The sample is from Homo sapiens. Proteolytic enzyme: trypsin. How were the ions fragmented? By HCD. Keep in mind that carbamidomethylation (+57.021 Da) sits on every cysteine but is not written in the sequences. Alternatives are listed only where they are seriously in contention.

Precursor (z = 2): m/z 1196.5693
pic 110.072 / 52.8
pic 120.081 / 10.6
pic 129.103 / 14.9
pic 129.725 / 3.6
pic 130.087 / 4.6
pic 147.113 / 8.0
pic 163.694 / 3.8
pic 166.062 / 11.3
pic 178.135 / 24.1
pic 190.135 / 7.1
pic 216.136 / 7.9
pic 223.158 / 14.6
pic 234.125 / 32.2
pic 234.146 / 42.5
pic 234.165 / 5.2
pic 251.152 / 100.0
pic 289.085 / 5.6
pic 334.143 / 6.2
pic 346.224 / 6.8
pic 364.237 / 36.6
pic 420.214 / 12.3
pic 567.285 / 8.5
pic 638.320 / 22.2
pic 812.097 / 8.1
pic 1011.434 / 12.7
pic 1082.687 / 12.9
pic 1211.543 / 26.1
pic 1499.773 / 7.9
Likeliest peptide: LHLDDNSVSTVSIEEDAFADSK
P(correct): 0.90
Explained intensity: 76%
Bond coverage: 9 of 21
Protein match: Leucine-rich repeat transmembrane protein FLRT1 (FLRT1, Q9NZU1)
Protein's organism: Homo sapiens
Measured neutral mass: 2391.124 Da
Order not fixed by the main ion series: L1-H2, D4-V11, S12-I13, E14-D16, A19-D20
Assigned peaks: 110.072 [H immonium], 120.081 [F immonium], 129.103 [y1-H2O], 130.087 [y1-NH3], 147.113 [y1], 216.136 [y2-H2O], 223.158 [a2], 234.146 [y2], 251.152 [b2], 334.143 [int(DAF)], 346.224 [b3-H2O], 364.237 [b3], 420.214 [y4], 567.285 [y5], 638.320 [y6], 1011.434 [y9], 1211.543 [y11]